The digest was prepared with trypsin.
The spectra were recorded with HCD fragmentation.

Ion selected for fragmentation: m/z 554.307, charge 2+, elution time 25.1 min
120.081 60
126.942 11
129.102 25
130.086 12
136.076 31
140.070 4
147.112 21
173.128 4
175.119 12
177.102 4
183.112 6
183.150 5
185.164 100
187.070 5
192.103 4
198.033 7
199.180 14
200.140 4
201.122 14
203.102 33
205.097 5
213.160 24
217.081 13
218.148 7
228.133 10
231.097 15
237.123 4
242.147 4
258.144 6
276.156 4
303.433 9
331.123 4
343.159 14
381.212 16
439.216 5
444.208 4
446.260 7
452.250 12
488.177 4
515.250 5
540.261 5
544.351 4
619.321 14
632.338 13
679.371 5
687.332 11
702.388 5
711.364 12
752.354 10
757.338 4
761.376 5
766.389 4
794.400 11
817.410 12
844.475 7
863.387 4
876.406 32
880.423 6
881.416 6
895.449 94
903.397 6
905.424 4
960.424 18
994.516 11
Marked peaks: 147.11 (y1); 218.15 (y2); 381.21 (y3); 452.25 (y4); 679.37 (y6); 794.40 (y7); 895.45 (y8); 994.52 (y9); 213.16 (b2); 129.10 (y1-H2O); 130.09 (y1-NH3); 200.14 (y2-H2O); 201.12 (y2-NH3); 185.16 (a2); 217.08 (TD internal); 228.13 (NL internal); 331.12 (TDN internal); 343.16 (DNL internal); 444.21 (TDNL internal); 136.08 (imm. Y)
Proposed peptides:
* IVTDNLAYAK (confidence 98%)
Modified residues: none; Share of listed intensity explained: 51%; Neutral mass: 1106.599 Da; Order taken from the database: N5-L6